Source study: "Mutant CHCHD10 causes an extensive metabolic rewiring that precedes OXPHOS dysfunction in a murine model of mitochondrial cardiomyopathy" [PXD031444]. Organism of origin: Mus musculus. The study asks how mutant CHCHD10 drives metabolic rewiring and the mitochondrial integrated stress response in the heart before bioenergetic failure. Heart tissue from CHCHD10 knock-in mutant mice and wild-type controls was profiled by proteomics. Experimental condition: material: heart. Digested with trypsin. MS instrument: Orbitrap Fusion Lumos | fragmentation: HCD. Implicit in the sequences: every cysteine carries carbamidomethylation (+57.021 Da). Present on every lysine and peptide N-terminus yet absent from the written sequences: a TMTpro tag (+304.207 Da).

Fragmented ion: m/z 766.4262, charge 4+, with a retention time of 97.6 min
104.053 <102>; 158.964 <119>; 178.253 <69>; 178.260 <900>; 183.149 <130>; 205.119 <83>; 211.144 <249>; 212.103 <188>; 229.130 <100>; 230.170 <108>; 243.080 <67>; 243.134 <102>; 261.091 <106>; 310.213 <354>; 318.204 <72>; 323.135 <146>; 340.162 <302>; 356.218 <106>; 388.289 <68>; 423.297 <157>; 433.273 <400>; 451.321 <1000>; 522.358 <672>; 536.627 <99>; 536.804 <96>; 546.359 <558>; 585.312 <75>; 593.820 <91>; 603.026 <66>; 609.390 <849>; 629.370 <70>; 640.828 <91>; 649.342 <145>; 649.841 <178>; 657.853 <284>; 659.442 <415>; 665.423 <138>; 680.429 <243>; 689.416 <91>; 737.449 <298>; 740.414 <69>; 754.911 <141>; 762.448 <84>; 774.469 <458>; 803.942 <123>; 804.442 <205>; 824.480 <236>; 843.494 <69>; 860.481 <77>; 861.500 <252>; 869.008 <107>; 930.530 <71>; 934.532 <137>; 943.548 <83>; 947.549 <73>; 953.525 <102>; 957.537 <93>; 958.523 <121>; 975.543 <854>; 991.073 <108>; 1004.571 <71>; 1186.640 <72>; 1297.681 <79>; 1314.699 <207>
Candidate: QLIDSNPNQPLVILEMESGASAK [0.99]
Mods: only the fixed ones
Formula: C121[13C]14H226N30[15N]4O43S
Calculated monoisotopic mass: 3061.6615 Da
Mass error: +4.6 ppm
Explained intensity: 68%
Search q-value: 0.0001
Species: Mus musculus
Precursor neutral mass: 3061.676 Da
Residues the ladder does not order: P7-N8, P10-M16
Ions assigned:
104.053 → Imm-M
183.149 → int PL-CO
211.144 → int PL
212.103 → int NP
243.080 → int EM-H2O
243.134 → int LE
261.091 → int EM
310.213 → int PLV
340.162 → int PNQ
356.218 → int ILE
423.297 → int PLVI
433.273 → b1
451.321 → y1
522.358 → y2
546.359 → b2
609.390 → y3
659.442 → b3
665.423 → int PLVILE
680.429 → y4
737.449 → y5
774.469 → b4
824.480 → y6
843.494 → b5-H2O
861.500 → b5
947.549 → a6
953.525 → y7
957.537 → b6-H2O
958.523 → b6-NH3
975.543 → b6
1186.640 → b8
1297.681 → b9-NH3
1314.699 → b9